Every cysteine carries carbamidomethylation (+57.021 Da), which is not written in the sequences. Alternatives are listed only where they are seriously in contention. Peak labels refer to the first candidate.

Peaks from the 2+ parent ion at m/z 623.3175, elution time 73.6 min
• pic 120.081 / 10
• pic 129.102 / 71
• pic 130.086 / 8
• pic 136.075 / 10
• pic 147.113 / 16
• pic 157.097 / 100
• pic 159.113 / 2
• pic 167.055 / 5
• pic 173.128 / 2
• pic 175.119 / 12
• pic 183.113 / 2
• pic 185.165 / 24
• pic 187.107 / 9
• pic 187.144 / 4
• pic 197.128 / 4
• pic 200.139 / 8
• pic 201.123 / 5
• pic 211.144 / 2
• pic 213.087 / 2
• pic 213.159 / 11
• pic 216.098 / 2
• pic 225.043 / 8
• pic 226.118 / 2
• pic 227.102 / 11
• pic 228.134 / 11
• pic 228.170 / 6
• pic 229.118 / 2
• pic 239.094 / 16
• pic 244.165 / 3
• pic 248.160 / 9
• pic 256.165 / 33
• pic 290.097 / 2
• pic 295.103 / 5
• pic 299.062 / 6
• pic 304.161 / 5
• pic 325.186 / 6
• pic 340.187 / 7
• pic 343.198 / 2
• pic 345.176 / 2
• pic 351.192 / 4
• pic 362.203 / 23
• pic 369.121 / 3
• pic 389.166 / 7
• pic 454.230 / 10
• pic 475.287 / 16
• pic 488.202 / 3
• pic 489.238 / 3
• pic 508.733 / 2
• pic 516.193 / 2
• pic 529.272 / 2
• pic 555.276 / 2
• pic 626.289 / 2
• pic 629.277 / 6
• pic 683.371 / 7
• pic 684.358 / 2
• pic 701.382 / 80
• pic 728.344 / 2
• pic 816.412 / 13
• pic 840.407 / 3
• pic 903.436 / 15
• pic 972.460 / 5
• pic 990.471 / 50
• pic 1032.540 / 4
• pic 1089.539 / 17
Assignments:
129.102  a_1
130.086  y_1-NH3
147.113  y_1
157.097  b_1
159.113  int(VS-CO)
187.107  int(VS)
200.139  int(IN-CO)
213.087  int(DP)
216.098  int(NT)
227.102  int(PE)
228.134  int(IN)
228.170  a_2
248.160  y_2
256.165  b_2
290.097  int(SSD)
325.186  b_3-H2O
340.187  int(PEI)
343.198  b_3
345.176  y_3-NH3
351.192  y_6++
362.203  y_3
389.166  int(VSSD)
454.230  int(PEIN)
475.287  y_4
555.276  int(PEINT)
683.371  y_6-H2O
684.358  y_6-NH3
701.382  y_6
816.412  y_7
903.436  y_8
972.460  y_9-H2O
990.471  y_9
1089.539  y_10
Top candidate: [Carbamyl]-LVSSDPEINTK (confidence 0.90)
Mods: carbamylation on the N-terminus; Explained intensity: 77%; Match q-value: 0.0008; Taxon: Homo sapiens; Neutral mass: 1244.620 Da

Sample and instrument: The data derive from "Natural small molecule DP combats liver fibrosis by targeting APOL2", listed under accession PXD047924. Sample species: Homo sapiens. The sample: strain: LX-2; material: hepatic stellate cells (live-cell labeling); comparison: 10 µM DP-PT probe versus no-probe control. Digestion was done with trypsin. MS2 spectra: HCD, acquired on Q Exactive.